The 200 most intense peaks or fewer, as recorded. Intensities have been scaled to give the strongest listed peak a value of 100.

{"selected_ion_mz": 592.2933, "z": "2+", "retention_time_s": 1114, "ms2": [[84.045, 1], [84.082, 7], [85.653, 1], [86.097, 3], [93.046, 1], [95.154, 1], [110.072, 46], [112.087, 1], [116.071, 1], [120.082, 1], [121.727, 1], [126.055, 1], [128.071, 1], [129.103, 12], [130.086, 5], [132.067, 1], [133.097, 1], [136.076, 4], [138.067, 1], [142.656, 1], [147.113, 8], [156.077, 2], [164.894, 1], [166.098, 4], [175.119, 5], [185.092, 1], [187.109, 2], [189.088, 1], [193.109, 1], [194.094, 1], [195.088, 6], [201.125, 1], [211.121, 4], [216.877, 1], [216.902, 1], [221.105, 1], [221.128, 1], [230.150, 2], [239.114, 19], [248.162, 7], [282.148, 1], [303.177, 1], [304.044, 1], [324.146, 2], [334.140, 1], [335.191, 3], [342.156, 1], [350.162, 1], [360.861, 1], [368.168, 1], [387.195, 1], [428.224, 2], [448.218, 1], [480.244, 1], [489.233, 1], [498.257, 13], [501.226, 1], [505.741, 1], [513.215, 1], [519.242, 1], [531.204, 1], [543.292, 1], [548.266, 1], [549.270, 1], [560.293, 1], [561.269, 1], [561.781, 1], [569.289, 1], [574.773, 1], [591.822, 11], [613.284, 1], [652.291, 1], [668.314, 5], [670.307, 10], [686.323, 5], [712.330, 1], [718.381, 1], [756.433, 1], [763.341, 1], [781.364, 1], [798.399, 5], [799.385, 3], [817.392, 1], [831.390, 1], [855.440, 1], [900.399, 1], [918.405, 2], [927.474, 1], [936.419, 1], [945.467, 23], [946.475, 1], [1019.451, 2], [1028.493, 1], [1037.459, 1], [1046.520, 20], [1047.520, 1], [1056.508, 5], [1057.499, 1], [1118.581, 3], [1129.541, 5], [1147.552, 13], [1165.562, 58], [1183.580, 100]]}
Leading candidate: HTFKGDYSTK
Chance of being right: 99%
Precursor mass error: +4.3 ppm; Share of listed intensity explained: 66%; Backbone bonds with an ion: 9 of 9; Protein: Nectin-1 (NECTIN1, Q15223); Residues: 383-392; Taxon: Homo sapiens
Peak labels: imm. K-NH3 84.082, imm. H 110.072, imm. F 120.082, y1-H2O 129.103, y1-NH3 130.086, imm. Y 136.076, y1 147.113, int. ST 189.088, a2 211.121, b2-H2O 221.105, y2-H2O 230.150, b2 239.114, y2 248.162, y3 335.191, b3-H2O 368.168, int. FKGD 448.218, y4-H2O 480.244, y4 498.257, b9++ 519.242, y5 613.284, y6-H2O 652.291, b6-H2O 668.314, y6 670.307, b6 686.323, y7-NH3 781.364, y7 798.399, b7-H2O 831.390, b8-H2O 918.405, b8 936.419, y8 945.467, y8 iso1 946.475, b9-H2O 1019.451, y9-H2O 1028.493, b9 1037.459, y9 1046.520, y9 iso1 1047.520, parent 1183.580

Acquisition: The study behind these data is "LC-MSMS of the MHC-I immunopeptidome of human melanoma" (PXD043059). The sample was sourced from Homo sapiens. Recorded for this sample: extract: MHC class I immunoprecipitated peptides. No protease digestion was performed before the peptides were measured. Measured on orbitrap.